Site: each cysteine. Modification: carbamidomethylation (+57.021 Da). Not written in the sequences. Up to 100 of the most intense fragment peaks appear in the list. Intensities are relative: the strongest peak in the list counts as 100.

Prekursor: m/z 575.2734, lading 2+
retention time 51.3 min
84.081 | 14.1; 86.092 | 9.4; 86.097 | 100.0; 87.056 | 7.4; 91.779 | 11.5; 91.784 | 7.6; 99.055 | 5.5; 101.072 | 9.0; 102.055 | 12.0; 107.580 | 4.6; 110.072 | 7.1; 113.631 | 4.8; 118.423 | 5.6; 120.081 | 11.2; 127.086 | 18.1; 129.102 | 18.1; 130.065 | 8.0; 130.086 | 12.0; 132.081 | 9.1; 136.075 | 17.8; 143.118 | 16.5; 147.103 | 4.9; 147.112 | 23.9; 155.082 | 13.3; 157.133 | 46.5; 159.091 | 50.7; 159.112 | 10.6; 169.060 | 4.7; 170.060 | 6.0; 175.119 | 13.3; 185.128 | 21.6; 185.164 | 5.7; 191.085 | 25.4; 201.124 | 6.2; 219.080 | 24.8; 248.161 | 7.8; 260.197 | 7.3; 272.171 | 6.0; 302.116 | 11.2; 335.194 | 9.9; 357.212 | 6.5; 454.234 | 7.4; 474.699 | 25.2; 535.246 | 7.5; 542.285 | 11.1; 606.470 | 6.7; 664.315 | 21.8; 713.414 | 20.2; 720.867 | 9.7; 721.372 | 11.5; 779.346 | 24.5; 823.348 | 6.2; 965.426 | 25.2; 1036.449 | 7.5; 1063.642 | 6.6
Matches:
1. LAWDAEESTK | 99%
Elemental formula: C50H76N12O19
Calculated mass: 1148.5350 Da
Intensity explained: 54%
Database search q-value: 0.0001
Protein: Nuclear protein MDM1 (Mdm1, Q9D067)
Location: 443-452
Protein's organism: Mus musculus
Ion assignments: imm(L/I) 86.097; imm(W) 159.091; a(2) 157.133; y(8)-17(2+) 474.699; y(8) 965.426; y(7) 779.346; y(1) 147.112; y(6) 664.315; b(2) 185.128; y(1)-18 129.102; imm(K-17) 84.081; y(1)-17 130.086; imm(E) 102.055; internal WD 302.116; y(3) 335.194; y(2) 248.161; y(9) 1036.449

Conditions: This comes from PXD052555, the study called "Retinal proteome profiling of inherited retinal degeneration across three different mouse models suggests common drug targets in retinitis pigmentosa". Sample species: Mus musculus. enzyme=trypsin. Instrument and fragmentation method: Q Exactive, HCD.